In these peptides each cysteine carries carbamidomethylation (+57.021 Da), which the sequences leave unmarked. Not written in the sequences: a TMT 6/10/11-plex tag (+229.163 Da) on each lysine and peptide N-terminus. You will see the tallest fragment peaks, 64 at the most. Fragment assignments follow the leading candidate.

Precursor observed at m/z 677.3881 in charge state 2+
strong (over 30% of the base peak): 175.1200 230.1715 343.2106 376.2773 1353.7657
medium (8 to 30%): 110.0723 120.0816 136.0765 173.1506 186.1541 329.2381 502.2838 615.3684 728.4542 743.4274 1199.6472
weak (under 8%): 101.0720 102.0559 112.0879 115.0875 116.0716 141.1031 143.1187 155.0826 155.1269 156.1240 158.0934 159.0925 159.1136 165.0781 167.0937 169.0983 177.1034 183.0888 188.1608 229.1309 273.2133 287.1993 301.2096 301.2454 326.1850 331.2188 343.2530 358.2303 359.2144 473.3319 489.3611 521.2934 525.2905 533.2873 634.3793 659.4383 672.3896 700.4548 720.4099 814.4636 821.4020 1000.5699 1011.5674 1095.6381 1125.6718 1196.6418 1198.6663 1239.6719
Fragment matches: y1+ +K = 376.2773 | y5+ = 720.4099 | b1+ +Q = 358.2303 | b2+ +Y = 521.2934 | b3+ +L = 634.3793 | y4-H2O+ = 615.3684 | imm(Q) = 101.0720 | imm(Y) = 136.0765 | cleaved tag = 230.1715
Peptide matches:
* QYLSAADK - 0.45
* SGQLIPADPAR - 0.20
Another sequence also explains some of the peaks.

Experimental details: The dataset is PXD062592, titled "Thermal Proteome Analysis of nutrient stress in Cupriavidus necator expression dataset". Species of origin: Cupriavidus necator H16. The sample: strain: H16; material: cells. Digestion protease: trypsin. Instrument | Q Exactive. Peaks come from MaxQuant's processed lists, in which most multiply charged fragments are given as 1+.